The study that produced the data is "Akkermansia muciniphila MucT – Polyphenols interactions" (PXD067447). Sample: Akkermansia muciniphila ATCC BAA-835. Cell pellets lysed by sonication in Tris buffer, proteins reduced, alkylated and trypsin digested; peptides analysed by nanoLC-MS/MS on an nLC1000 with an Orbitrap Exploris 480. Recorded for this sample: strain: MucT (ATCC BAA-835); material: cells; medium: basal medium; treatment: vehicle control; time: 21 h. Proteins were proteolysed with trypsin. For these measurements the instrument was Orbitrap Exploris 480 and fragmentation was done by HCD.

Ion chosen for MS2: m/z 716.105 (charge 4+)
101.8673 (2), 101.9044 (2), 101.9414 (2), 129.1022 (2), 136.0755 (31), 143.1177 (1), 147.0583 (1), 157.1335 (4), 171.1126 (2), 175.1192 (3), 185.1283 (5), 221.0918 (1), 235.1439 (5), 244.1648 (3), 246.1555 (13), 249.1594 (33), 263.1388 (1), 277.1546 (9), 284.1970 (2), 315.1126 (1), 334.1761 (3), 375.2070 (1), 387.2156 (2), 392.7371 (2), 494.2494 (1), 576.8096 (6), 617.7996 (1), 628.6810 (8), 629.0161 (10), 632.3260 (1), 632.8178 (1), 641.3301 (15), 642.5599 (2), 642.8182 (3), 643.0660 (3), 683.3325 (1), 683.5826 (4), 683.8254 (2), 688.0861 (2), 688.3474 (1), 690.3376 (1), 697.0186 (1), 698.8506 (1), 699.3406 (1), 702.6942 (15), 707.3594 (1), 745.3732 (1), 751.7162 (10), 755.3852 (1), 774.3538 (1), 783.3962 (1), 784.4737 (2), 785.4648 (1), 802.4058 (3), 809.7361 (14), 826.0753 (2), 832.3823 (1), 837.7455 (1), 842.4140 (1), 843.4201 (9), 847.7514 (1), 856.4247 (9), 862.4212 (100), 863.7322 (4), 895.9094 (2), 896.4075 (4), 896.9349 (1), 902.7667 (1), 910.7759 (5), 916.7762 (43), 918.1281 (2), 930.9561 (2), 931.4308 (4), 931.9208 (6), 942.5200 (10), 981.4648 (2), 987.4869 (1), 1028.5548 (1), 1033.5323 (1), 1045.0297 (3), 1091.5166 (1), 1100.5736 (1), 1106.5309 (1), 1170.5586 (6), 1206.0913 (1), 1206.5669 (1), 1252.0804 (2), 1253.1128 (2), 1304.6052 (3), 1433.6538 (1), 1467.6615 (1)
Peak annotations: 136.0755 Imm-Y; 175.1192 y1; 221.0918 int. YG; 246.1555 y2; 249.1594 a2; 277.1546 b2; 334.1761 b3; 387.2156 y6 2+; 576.8096 y9 2+; 632.3260 y15 3+; 632.8178 y10-NH3 2+; 641.3301 y10 2+; 690.3376 y11-NH3 2+; 698.8506 y11 2+; 702.6942 y17 3+; 751.7162 y18 3+; 755.3852 y12 2+; 809.7361 y19 3+; 843.4201 y20 3+; 862.4212 y21 3+; 916.7762 y22 3+; 1045.0297 y17-NH3 2+; 1206.5669 b10-H2O
Peptide: IYGTC[+71.0371]FPNRTQLDEHLERLEEAR
Posterior probability: 80%
Alternative assignments: something unlisted, 20%
Neutral mass: 2860.391 Da